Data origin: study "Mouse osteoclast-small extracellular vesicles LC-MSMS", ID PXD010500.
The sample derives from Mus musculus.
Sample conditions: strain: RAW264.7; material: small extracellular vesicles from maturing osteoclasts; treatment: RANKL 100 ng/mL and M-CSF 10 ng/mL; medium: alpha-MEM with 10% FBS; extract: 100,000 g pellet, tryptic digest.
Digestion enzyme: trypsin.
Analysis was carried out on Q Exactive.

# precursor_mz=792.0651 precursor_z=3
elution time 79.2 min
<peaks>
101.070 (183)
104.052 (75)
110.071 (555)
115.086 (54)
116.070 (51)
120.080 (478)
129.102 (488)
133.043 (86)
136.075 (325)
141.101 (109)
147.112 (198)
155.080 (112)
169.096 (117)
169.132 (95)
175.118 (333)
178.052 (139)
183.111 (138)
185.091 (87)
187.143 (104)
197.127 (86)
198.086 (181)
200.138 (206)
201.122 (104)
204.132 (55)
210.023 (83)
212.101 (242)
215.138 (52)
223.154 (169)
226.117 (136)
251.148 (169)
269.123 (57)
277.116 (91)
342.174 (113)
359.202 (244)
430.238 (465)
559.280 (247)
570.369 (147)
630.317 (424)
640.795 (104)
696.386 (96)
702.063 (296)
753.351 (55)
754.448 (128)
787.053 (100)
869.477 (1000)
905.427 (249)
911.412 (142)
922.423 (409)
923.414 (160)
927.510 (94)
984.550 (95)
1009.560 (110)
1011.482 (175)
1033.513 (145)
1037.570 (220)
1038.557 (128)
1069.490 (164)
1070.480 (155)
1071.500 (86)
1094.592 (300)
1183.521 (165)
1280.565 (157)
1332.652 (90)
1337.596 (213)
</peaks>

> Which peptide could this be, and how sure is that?
VNRITGLDPAGPNFEYAEAPSR - 0.99

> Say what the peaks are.
869.477	b8
120.080	imm. F
430.238	y4
630.317	y6
922.423	y8
175.118	y1
136.075	imm. Y
1094.592	b11
559.280	y5
359.202	y3
212.101	int. PN
1037.570	b10
1337.596	y12
1183.521	y10
1069.490	y9
226.117	int. PAG
754.448	b7
169.096	int. PA
342.174	y3-NH3
155.080	int. GP
141.101	int. PA-CO
187.143	int. IT-CO
640.795	y11²⁺
277.116	int. FE
185.091	int. PS
197.127	int. IT-H2O
269.123	int. GPN
753.351	y14²⁺
215.138	int. IT

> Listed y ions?
y1, y3, y4, y5, y6, y8, y9, y10, y11, y12 and y14.

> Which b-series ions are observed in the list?
b7, b8, b10 and b11.

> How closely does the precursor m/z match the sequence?
Using the theoretical m/z of 792.0644, one obtains an error of +0.9 ppm.

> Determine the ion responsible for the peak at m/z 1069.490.
The peak at m/z 1069.490 is the ion y9, which here means the last 9 residues (FEYAEAPSR), charge 1+.